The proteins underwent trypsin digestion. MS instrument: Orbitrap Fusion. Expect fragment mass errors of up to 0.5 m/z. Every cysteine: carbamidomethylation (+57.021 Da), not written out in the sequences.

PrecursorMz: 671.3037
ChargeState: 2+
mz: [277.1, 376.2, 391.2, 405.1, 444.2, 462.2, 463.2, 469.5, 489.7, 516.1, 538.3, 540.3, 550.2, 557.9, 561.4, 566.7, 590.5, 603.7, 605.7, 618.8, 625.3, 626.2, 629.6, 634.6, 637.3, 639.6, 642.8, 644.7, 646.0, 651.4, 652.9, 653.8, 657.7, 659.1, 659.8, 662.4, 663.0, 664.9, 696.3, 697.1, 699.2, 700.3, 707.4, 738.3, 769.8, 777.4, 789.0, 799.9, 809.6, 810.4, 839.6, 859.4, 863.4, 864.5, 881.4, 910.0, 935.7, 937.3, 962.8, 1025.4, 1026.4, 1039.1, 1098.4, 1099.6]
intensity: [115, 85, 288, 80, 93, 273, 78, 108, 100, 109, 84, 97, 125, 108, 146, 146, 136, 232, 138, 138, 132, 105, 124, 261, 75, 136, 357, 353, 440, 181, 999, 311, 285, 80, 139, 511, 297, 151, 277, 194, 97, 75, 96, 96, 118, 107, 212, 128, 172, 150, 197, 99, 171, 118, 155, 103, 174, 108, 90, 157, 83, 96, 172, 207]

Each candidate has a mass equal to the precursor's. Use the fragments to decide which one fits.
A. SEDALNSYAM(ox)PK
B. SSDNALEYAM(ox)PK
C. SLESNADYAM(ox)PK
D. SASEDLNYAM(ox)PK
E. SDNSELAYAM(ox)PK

SDNSELAYAM(ox)PK, listed as E. The b and y ion matches total 5 for A, 5 for B, 5 for C, 6 for D and 10 for E.

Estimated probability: 0.99
Peak identities: {"391.2": "y_3", "444.2": "y_4-H2O", "462.2": "y_4", "463.2": "y_4 M+1", "516.1": "b_5-NH3", "625.3": "y_5", "662.4": "precursor-H2O++", "696.3": "y_6", "699.2": "b_7-H2O", "1025.4": "y_9", "1026.4": "y_9 M+1", "1098.4": "b_10"}